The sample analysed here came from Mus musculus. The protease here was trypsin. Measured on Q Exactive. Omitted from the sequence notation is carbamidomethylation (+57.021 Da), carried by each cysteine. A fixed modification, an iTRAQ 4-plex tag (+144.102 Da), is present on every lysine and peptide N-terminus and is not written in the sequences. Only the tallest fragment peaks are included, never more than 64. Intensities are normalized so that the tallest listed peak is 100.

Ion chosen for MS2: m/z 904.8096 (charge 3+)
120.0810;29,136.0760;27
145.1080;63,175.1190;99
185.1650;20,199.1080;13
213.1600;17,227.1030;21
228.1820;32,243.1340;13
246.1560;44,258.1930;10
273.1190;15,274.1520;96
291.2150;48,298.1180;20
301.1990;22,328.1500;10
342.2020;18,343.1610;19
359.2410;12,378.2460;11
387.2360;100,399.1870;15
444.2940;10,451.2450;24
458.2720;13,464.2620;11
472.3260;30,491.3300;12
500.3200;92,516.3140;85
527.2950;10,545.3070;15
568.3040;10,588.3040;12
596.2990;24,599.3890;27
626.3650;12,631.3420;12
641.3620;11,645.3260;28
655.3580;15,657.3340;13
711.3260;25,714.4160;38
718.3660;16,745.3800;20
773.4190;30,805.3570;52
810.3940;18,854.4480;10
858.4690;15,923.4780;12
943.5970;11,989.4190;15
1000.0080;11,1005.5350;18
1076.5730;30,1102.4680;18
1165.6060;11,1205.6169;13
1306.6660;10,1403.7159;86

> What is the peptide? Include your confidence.
ELLVDCYKPTEAFINDLLDR, probability 99%

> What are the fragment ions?
120.0810 Imm-F
136.0760 Imm-Y
145.1080 cleaved tag
175.1190 y1
185.1650 int. LV-28
199.1080 int. PT
213.1600 int. LV
246.1560 a1
273.1190 y2-17
274.1520 b1
328.1500 int. PTE
342.2020 int. DLL
343.1610 int. IND
359.2410 a2
387.2360 b2
399.1870 int. PTEA
472.3260 a3
500.3200 b3
516.3140 y4
596.2990 int. CYK
599.3890 b4
631.3420 y5
645.3260 y11-17^2
655.3580 b8^2
711.3260 int. DCYK
714.4160 b5
745.3800 y6
854.4480 b12^2
858.4690 y7
1000.0080 y15^2
1005.5350 y8
1076.5730 y9
1205.6169 y10
1306.6660 y11
1403.7159 y12